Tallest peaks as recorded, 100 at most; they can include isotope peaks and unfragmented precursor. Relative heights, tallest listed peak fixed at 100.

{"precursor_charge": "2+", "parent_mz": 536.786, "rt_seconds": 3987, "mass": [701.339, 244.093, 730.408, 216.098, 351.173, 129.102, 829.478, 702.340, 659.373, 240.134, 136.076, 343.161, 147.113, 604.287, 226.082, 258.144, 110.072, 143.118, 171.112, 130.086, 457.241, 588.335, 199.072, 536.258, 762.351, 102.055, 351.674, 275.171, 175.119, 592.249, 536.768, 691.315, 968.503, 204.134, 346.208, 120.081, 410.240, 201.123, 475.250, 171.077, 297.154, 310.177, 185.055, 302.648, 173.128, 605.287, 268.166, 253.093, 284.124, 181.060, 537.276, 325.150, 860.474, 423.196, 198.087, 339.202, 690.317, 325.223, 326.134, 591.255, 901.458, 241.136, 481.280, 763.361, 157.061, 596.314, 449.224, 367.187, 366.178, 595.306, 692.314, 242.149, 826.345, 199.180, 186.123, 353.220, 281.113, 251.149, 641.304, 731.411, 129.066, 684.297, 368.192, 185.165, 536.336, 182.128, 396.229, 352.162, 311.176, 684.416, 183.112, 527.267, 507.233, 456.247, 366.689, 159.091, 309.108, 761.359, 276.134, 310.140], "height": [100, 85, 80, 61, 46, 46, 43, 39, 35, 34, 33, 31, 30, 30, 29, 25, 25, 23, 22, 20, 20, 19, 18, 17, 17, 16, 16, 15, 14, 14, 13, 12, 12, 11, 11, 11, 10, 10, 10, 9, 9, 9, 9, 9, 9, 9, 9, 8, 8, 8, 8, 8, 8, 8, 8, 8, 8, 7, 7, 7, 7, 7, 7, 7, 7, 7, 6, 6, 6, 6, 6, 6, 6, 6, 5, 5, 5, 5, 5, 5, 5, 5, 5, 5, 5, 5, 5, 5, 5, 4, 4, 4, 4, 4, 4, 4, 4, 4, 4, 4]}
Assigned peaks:
147.113  y1
204.134  y2
275.171  y3
346.208  y4
475.250  y5
588.335  y6
659.373  y7
730.408  y8
829.478  y9
244.093  b2
343.161  b3
129.102  y1-H2O
130.086  y1-NH3
186.123  y2-H2O
258.144  y3-NH3
457.241  y5-H2O
226.082  b2-H2O
325.150  b3-H2O
326.134  b3-NH3
216.098  a2
242.149  internal-VAA
102.055  E immonium
731.411  y8 iso1
Leading candidate: NEVAALT(fo)AAGK
ID confidence: 90%
Modified residues: formylation on T7
Chemical formula: C45H77N13O17
Monoisotopic mass: 1071.5560 Da
Bond coverage: 9 of 10
Species: Mus musculus

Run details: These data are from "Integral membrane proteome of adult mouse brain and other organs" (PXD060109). The sample was sourced from Mus musculus. Conditions of this sample: genotype: wild type; material: heart; extract: integral membrane fraction (carbonate-extracted); time: adult. Proteins were digested with trypsin.